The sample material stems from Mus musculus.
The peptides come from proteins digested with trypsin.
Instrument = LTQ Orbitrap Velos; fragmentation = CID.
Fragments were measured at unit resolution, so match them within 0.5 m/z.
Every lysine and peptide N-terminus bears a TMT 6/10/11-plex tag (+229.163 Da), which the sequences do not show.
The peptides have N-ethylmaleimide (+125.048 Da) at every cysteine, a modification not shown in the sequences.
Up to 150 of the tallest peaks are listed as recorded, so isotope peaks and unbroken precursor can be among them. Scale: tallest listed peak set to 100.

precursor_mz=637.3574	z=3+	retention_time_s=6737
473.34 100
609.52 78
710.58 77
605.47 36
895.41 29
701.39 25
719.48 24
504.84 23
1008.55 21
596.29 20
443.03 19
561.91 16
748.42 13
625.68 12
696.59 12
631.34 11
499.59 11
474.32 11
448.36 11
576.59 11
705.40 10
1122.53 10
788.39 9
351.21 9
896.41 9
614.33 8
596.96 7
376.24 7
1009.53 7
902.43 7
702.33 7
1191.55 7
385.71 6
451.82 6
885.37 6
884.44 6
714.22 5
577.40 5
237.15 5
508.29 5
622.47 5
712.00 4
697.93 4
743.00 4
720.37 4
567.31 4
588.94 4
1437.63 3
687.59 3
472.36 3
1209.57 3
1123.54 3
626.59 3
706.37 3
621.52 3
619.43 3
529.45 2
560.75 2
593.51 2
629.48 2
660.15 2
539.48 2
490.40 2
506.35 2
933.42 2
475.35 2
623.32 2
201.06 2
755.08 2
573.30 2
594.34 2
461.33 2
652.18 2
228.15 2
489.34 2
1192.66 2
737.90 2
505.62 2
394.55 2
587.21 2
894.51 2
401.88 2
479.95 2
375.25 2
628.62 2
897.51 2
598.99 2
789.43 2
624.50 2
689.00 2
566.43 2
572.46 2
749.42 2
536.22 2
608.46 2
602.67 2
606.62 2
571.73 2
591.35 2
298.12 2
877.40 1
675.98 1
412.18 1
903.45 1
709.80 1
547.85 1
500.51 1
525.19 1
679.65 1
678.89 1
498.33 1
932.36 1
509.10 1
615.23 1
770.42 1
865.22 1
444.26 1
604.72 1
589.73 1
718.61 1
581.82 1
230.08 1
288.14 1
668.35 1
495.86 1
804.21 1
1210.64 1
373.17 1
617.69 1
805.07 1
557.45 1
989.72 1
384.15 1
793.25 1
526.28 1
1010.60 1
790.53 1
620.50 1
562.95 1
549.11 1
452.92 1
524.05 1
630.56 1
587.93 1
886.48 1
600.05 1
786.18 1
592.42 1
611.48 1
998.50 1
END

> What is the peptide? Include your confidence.
YIELFLNSCPK
Probability: 0.99

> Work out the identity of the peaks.
y2++ 237.15
y3++ 351.21
y1+ 376.24
b5++ 448.36
y5++ 451.82
y2+ 473.34
y2+ iso1 474.32
y6-H2O++ or y6-NH3++ 499.59
b6++ 504.84
b2+ 506.35
y6++ 508.29
b7++ 561.91
b8-H2O++ 596.29
b8++ 605.47
precursor-H2O+++ 631.34
y3+ 701.39
y3+ iso1 702.33
b9-H2O++ 710.58
b9++ 719.48
b4+ 748.42
b4+ iso1 749.42
y4+ 788.39
y4+ iso1 789.43
y5-H2O+ 884.44
y5-NH3+ 885.37
y5-NH3+ iso1 886.48
b5+ 895.41
b5+ iso1 896.41
y5+ 902.43
y5+ iso1 903.45
b6+ 1008.55
b6+ iso1 1009.53
b7+ 1122.53
b7+ iso1 1123.54
b8+ 1209.57
b8+ iso1 1210.64
b9+ 1437.63

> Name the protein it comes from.
G-rich sequence factor 1 (Grsf1, Q8C5Q4), residues 467 to 477.

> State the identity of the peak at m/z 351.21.
The m/z 351.21 peak is y3++, meaning the last 3 residues (CPK), charge 2+.

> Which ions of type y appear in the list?
y1, y2, y3, y4, y5 and y6.

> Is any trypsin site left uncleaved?
None present.